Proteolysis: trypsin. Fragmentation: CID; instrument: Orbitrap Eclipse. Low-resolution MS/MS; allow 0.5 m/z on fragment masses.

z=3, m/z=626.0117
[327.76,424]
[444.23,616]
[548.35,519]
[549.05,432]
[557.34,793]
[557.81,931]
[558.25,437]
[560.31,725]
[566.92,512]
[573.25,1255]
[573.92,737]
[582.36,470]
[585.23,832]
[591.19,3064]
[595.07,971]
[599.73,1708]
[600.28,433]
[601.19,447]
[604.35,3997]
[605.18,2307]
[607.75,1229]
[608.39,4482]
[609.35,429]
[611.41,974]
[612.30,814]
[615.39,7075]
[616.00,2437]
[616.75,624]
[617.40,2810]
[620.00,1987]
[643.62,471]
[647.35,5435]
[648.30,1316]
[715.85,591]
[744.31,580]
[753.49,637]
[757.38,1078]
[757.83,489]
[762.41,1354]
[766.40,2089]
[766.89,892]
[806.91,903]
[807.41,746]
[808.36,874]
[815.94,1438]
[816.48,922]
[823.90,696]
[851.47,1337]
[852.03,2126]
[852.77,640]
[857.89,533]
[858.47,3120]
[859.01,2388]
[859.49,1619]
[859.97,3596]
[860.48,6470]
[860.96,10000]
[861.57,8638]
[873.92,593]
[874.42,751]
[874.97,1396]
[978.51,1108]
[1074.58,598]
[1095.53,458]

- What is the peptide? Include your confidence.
  * (tmtpro)-LRPVQSEDSGGTVAR: very high

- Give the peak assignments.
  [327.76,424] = ?
[444.23,616] = ?
[548.35,519] = ?
[549.05,432] = ?
[557.34,793] = b2-NH3
[557.81,931] = b7++
[558.25,437] = ?
[560.31,725] = y6
[566.92,512] = ?
[573.25,1255] = ?
[573.92,737] = ?
[582.36,470] = ?
[585.23,832] = ?
[591.19,3064] = ?
[595.07,971] = ?
[599.73,1708] = ?
[600.28,433] = ?
[601.19,447] = ?
[604.35,3997] = ?
[605.18,2307] = ?
[607.75,1229] = ?
[608.39,4482] = ?
[609.35,429] = ?
[611.41,974] = ?
[612.30,814] = ?
[615.39,7075] = b8++
[616.00,2437] = ?
[616.75,624] = ?
[617.40,2810] = ?
[620.00,1987] = precursor-H2O+++
[643.62,471] = ?
[647.35,5435] = y7
[648.30,1316] = y7 13C
[715.85,591] = b11++
[744.31,580] = ?
[753.49,637] = b4-NH3
[757.38,1078] = b12-H2O++
[757.83,489] = ?
[762.41,1354] = y8
[766.40,2089] = b12++
[766.89,892] = ?
[806.91,903] = b13-H2O++
[807.41,746] = ?
[808.36,874] = ?
[815.94,1438] = b13++
[816.48,922] = ?
[823.90,696] = ?
[851.47,1337] = b14++
[852.03,2126] = ?
[852.77,640] = ?
[857.89,533] = ?
[858.47,3120] = ?
[859.01,2388] = ?
[859.49,1619] = ?
[859.97,3596] = ?
[860.48,6470] = ?
[860.96,10000] = ?
[861.57,8638] = ?
[873.92,593] = ?
[874.42,751] = y9-NH3
[874.97,1396] = ?
[978.51,1108] = y10
[1074.58,598] = ?
[1095.53,458] = ?

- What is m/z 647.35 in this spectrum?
  Ion: y7. m/z: 647.35. Corresponds to the last 7 residues (SGGTVAR), charge 1+.

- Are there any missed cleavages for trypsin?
  Count: 0.

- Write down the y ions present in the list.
  y6, y7, y8 and y10.

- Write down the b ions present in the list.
  b7, b8, b11, b12, b13 and b14.